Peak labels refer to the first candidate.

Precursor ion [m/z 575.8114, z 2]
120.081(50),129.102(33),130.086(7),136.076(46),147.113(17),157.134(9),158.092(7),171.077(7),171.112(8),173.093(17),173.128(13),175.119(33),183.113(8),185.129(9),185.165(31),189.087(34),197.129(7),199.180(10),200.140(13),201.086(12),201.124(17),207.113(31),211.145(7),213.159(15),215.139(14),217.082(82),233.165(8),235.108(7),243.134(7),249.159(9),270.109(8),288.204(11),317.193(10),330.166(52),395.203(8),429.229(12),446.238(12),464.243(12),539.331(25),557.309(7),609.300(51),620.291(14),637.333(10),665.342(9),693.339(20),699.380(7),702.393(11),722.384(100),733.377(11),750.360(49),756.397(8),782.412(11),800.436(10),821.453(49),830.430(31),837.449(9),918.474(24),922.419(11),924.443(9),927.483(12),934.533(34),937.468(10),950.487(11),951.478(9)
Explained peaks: y1+ (175.119) | y3+ (317.193) | y4+ (446.238) | y5+ (609.300) | y6+ (722.384) | y7+ (821.453) | y8+ (934.533) | b2+ (217.082) | b3+ (330.166) | y1-NH3+ (158.092) | a2+ (189.087) | int EA-CO (173.093) | int LV-CO (185.165) | int EA (201.086) | int LV (213.159) | int EL-CO (215.139) | int EL (243.134) | imm(Y) (136.076)
Candidates:
1) SELVIYEAAR 99%
PTMs: none; Elemental formula: C51H83N13O17; Explained intensity: 49%; Backbone bonds with an ion: 7 of 9; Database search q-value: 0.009; Order not shown by the fragments: S1-E2

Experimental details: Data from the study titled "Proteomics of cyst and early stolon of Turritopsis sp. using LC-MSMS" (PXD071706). Sample details: organism: Turritopsis sp; material: early stolon; treatment: mechanical injury. Proteins were proteolysed with trypsin. MS instrument: LTQ Orbitrap | fragmentation: HCD.